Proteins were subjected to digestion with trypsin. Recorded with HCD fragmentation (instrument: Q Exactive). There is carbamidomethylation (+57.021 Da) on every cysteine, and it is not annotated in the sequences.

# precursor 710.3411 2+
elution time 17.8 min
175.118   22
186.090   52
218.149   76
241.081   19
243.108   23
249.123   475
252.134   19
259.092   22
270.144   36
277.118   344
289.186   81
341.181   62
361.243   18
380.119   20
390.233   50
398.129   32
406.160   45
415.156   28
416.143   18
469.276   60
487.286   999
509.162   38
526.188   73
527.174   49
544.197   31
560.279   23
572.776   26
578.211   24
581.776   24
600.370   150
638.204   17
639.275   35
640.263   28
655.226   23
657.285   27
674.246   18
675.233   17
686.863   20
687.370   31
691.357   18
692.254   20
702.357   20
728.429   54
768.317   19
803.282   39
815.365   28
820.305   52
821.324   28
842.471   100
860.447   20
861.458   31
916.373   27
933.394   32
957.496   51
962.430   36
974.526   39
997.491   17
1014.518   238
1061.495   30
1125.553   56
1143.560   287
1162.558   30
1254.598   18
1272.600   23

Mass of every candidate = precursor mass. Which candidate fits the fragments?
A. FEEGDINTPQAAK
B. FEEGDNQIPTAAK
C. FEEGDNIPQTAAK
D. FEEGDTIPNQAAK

B fits best. Totals of matched b and y ions: 10 for A, 17 for B, 13 for C and 10 for D.

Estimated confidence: 0.99
Fragment ions:
y2+: 218.149
y3+: 289.186
y4+: 390.233
y5+: 487.286
y6+: 600.370
y7+: 728.429
y8+: 842.471
y9+: 957.496
y10+: 1014.518
y11+: 1143.560
y12+: 1272.600
b2+: 277.118
b3+: 406.160
b5+: 578.211
b6+: 692.254
b7+: 820.305
b8+: 933.394
y5-H2O+: 469.276
y10-NH3+: 997.491
y11-H2O+: 1125.553
y12-H2O+: 1254.598
b6-H2O+: 674.246
b7-NH3+: 803.282
b8-NH3+: 916.373
a2+: 249.123
int. EE-H2O: 241.081
int. NQ: 243.108
int. PTA-H2O: 252.134
int. EE: 259.092
int. PTA: 270.144
int. PTAA: 341.181
int. GDNQ: 415.156
int. EGDN: 416.143